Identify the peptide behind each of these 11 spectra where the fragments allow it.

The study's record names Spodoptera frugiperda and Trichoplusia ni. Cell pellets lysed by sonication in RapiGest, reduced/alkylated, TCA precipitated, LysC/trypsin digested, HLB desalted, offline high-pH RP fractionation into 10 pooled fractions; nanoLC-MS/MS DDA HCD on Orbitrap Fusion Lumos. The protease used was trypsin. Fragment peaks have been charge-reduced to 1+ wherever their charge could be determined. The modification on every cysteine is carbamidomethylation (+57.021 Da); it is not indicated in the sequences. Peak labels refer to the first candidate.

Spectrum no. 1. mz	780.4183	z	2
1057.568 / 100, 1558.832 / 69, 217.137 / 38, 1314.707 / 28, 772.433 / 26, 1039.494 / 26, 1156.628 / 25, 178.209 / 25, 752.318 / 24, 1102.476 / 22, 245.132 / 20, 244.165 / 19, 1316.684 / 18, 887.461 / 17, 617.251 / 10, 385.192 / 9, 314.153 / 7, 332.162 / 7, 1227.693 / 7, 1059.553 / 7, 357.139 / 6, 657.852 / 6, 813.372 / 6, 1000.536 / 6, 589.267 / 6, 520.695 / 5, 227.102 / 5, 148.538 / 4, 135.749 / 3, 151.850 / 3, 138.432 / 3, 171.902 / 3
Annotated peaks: 244.17 (y2), 772.43 (y7), 887.46 (y8), 1000.54 (y9), 1057.57 (y10), 1156.63 (y11), 1227.69 (y12), 1314.71 (y13), 657.85 (y13^2+), 245.13 (b2), 332.16 (b3), 314.15 (b3-H2O), 385.19 (b4-H2O), 217.14 (a2), 1558.83 (precursor)
Best match: MLSAVGLDSRPSTPK as its M+1 isotope, 0.99
Calculated monoisotopic mass: 1557.8185 Da; Share of listed intensity explained: 69%; Bond coverage: 8 of 14; Measured neutral mass: 1558.822 Da (M+1 peak)

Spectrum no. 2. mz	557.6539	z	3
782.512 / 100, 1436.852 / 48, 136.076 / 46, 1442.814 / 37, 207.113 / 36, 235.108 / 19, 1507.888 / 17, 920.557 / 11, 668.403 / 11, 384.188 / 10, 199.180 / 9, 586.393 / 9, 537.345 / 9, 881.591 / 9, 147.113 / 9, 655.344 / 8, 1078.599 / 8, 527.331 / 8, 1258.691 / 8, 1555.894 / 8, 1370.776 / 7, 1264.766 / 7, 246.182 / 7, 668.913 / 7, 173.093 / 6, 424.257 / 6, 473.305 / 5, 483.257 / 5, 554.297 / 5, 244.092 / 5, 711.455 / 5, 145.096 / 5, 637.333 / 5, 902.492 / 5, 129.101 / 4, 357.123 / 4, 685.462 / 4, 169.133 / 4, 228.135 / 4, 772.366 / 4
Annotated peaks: 147.11 (y1), 246.18 (y2), 473.31 (y4), 586.39 (y5), 685.46 (y6), 782.51 (y7), 881.59 (y8), 1264.77 (y12), 668.40 (y13^2+), 1436.85 (y14), 1507.89 (y15), 235.11 (b2), 129.10 (y1-H2O), 772.37 (b8-H2O), 207.11 (a2), 145.10 (int AT-CO), 173.09 (int AT), 228.14 (int IN), 384.19 (int T[Dehydrated]DGK), 424.26 (int PVIN), 136.08 (imm. Y)
Best match: YATAT[Dehydrated]DGKVPVINIVK, 0.45 or YATATD[Dehydrated]GKVPVINIVK, 0.40 or anything else, 0.15
The doubt is over which residue is modified.
Measured neutral mass: 1669.940 Da

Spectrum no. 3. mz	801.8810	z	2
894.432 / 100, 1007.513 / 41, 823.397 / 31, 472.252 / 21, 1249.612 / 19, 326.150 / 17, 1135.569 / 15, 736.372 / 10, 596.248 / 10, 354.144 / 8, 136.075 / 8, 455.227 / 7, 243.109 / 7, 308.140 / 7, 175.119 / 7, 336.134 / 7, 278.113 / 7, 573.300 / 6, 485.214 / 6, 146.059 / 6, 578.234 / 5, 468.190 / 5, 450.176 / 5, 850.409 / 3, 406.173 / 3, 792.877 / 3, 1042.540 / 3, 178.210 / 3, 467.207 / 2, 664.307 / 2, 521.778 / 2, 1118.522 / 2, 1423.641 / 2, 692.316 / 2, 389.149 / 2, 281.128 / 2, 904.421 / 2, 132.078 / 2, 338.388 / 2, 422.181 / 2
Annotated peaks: 175.12 (y1), 472.25 (y4), 573.30 (y5), 736.37 (y6), 823.40 (y7), 894.43 (y8), 1007.51 (y9), 1135.57 (y10), 1249.61 (y11), 354.14 (b2), 468.19 (b3), 596.25 (b4), 455.23 (y4-NH3), 336.13 (b2-H2O), 450.18 (b3-H2O), 578.23 (b4-H2O), 692.32 (b5-NH3), 326.15 (a2), 792.88 (precursor-H2O^2+), 243.11 (int NQ), 278.11 (int YN), 406.17 (int YNQ), 136.08 (imm. Y)
Best match: W[Trp->Kynurenin]YNQIASYTPAER, 0.90
Calculated monoisotopic mass: 1601.7474 Da; Error: +0.0 ppm; Share of listed intensity explained: 87%; Bond coverage: 9 of 12; Measured neutral mass: 1601.747 Da

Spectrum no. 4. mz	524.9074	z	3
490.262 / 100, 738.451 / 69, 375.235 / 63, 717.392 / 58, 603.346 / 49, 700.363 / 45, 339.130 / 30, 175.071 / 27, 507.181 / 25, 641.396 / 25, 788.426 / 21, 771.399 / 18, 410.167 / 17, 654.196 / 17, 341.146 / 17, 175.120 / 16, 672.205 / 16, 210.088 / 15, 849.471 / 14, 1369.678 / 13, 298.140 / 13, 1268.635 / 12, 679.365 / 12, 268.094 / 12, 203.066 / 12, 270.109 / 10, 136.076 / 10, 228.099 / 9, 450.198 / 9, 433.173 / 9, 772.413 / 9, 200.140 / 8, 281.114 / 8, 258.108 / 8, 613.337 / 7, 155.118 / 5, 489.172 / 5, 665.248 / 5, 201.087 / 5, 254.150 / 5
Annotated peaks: 175.12 (y1), 375.24 (y3), 490.26 (y4), 603.35 (y5), 717.39 (y6), 788.43 (y7), 203.07 (b2), 672.21 (b7), 700.36 (y6-NH3), 771.40 (y7-NH3), 654.20 (b7-H2O), 175.07 (a2)
Best match: DSTGEASIANLDSLR with an aluminium ion in place of three protons (+23.958 Da) (unlocalised), 0.90
Measured neutral mass: 1571.700 Da

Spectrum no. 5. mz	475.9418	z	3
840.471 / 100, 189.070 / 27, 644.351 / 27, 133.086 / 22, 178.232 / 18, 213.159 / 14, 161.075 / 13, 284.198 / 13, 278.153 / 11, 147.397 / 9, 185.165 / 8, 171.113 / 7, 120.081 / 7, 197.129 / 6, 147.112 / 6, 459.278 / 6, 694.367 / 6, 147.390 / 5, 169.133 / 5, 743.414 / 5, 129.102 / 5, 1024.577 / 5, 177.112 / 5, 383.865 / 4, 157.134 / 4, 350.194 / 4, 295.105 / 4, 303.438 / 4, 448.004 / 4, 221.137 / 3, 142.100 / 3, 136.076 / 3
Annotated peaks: 147.11 (y1), 644.35 (y6), 743.41 (y7), 840.47 (y8), 1024.58 (y10), 189.07 (b2), 129.10 (y1-H2O), 161.08 (a2), 169.13 (int PV-CO), 171.11 (int VA), 185.17 (int LV-CO), 197.13 (int PV), 213.16 (int LV), 284.20 (int LVA), 120.08 (imm. F)
Best match: GMLVALPVAFAAHK as its M+1 isotope, 0.90
Calculated monoisotopic mass: 1423.8010 Da; Share of listed intensity explained: 69%; Bond coverage: 6 of 13; Measured neutral mass: 1424.804 Da (M+1 peak)

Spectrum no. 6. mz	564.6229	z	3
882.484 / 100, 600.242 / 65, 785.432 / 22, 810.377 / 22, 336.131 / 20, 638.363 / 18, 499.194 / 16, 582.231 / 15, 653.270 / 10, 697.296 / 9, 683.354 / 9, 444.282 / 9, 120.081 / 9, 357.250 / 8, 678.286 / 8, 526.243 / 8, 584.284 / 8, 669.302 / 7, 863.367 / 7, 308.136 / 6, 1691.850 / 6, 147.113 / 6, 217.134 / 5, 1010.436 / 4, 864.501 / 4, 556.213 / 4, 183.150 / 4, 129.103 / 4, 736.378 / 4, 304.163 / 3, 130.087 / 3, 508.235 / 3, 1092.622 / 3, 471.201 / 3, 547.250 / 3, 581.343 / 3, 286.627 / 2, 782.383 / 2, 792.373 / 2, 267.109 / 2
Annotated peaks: 147.11 (y1), 357.25 (y3), 444.28 (y4), 581.34 (y5), 638.36 (y6), 785.43 (y7), 882.48 (y8), 1092.62 (y10), 336.13 (b3), 499.19 (b4), 600.24 (b5), 697.30 (b6), 810.38 (b7), 129.10 (y1-H2O), 130.09 (y1-NH3), 582.23 (b5-H2O), 792.37 (b7-H2O), 308.14 (a3), 471.20 (a4), 669.30 (a6), 782.38 (a7), 1691.85 (precursor), 526.24 (int PFGHS), 120.08 (imm. F)
Best match: TN[Ammonia-loss]HYTPLPFGHSPLK, 0.70 or anything else, 0.30
Measured neutral mass: 1690.847 Da

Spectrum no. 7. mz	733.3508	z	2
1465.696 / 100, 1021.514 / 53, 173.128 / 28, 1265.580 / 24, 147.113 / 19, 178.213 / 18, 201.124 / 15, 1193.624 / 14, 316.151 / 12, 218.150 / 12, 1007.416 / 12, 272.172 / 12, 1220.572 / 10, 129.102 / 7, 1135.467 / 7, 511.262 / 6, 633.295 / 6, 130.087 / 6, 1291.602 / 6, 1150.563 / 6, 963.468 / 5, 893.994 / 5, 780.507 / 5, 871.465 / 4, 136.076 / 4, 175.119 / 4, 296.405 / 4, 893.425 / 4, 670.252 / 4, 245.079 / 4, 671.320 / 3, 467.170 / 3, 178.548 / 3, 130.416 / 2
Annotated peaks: 147.11 (y1), 218.15 (y2), 1021.51 (y9), 511.26 (y9^2+), 1150.56 (y10), 1265.58 (y11), 633.30 (y11^2+), 201.12 (b2), 316.15 (b3), 1007.42 (b9), 1135.47 (b10), 129.10 (y1-H2O), 130.09 (y1-NH3), 173.13 (a2), 1465.70 (precursor), 245.08 (int DE)
Best match: SLDEPAAWDQLAK, carrying a sodium ion in place of a proton (+21.982 Da) at an undetermined site, 0.90
Measured neutral mass: 1464.687 Da

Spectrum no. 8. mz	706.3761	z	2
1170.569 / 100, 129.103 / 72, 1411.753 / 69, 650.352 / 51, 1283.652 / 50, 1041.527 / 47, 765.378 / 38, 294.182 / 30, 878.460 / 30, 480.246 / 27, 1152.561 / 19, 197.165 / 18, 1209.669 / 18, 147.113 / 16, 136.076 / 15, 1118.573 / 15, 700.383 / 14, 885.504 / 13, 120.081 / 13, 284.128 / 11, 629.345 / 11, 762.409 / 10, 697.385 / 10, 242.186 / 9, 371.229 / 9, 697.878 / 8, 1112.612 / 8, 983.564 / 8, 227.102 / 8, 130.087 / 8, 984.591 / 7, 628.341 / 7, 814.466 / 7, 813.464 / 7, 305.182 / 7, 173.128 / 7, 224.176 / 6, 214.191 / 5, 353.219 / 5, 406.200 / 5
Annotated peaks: 147.11 (y1), 294.18 (y2), 480.25 (y4), 650.35 (y6), 765.38 (y7), 878.46 (y8), 1041.53 (y9), 1170.57 (y10), 1283.65 (y11), 242.19 (b2), 371.23 (b3), 762.41 (b6), 1118.57 (b10), 129.10 (y1-H2O), 130.09 (y1-NH3), 406.20 (y3-NH3), 1152.56 (y10-H2O), 224.18 (b2-H2O), 353.22 (b3-H2O), 214.19 (a2), 1411.75 (precursor), 120.08 (imm. F), 136.08 (imm. Y)
Best match: KIEYIN[Deamidated]GLGEFK, 0.99
Calculated monoisotopic mass: 1410.7395 Da; Error: -1.3 ppm; Share of listed intensity explained: 79%; Bond coverage: 9 of 11; Measured neutral mass: 1410.738 Da

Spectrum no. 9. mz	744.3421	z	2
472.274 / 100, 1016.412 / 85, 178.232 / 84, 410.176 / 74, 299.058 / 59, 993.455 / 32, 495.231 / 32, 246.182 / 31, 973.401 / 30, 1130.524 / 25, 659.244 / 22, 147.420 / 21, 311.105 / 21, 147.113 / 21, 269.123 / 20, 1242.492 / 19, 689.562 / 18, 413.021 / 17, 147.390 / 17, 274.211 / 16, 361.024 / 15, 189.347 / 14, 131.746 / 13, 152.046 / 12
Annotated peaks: 147.11 (y1), 246.18 (y2), 472.27 (y4), 993.46 (y8), 1130.52 (y9), 495.23 (b5), 1016.41 (b9), 1242.49 (b11), 269.12 (b3-H2O)
Best match: [Carbamyl]-AATAHYENDPEVK, 0.35 or anything else, 0.65
Measured neutral mass: 1486.670 Da

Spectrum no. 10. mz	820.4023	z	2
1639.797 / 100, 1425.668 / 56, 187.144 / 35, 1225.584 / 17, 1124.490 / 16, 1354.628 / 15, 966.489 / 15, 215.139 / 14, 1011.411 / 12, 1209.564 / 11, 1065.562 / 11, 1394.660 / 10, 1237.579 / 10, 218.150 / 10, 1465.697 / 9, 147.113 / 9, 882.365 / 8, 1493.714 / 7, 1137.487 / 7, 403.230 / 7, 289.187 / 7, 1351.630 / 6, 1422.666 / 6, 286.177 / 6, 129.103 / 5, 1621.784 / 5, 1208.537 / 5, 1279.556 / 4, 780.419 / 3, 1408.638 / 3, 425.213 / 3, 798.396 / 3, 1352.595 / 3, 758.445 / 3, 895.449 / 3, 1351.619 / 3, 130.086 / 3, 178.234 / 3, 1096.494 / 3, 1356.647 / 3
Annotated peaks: 147.11 (y1), 218.15 (y2), 289.19 (y3), 403.23 (y4), 758.45 (y7), 895.45 (y8), 966.49 (y9), 1065.56 (y10), 1225.58 (y11), 1354.63 (y12), 1425.67 (y13), 215.14 (b2), 286.18 (b3), 882.37 (b8), 1011.41 (b9), 1124.49 (b10), 1237.58 (b11), 1351.62 (b12), 1422.67 (b13), 129.10 (y1-H2O), 130.09 (y1-NH3), 1408.64 (y13-NH3), 187.14 (a2), 1096.49 (a10), 1394.66 (a13), 1639.80 (precursor)
Best match: TIAECVADELINAAK and a sodium ion in place of a proton (+21.982 Da), position not fixed by the fragments, 0.90
Measured neutral mass: 1638.790 Da

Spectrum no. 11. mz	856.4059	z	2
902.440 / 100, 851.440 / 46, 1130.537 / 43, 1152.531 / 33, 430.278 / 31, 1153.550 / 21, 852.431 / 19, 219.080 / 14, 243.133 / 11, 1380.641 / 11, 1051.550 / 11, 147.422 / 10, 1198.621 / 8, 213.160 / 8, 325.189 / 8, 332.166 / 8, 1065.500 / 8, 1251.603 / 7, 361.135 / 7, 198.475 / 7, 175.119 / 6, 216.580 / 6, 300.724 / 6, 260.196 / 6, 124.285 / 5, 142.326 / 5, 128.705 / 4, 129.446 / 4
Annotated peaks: 175.12 (y1), 430.28 (y4), 902.44 (y8), 1065.50 (y9), 1152.53 (y10), 1251.60 (y11), 1380.64 (y12), 219.08 (b2), 332.17 (b3), 243.13 (int LE)
Best match: SMLEVSYPMEN[Deamidated]GVVR, 0.95
Calculated monoisotopic mass: 1710.7957 Da; Error: +0.9 ppm; Share of listed intensity explained: 51%; Bond coverage: 8 of 14; Measured neutral mass: 1710.797 Da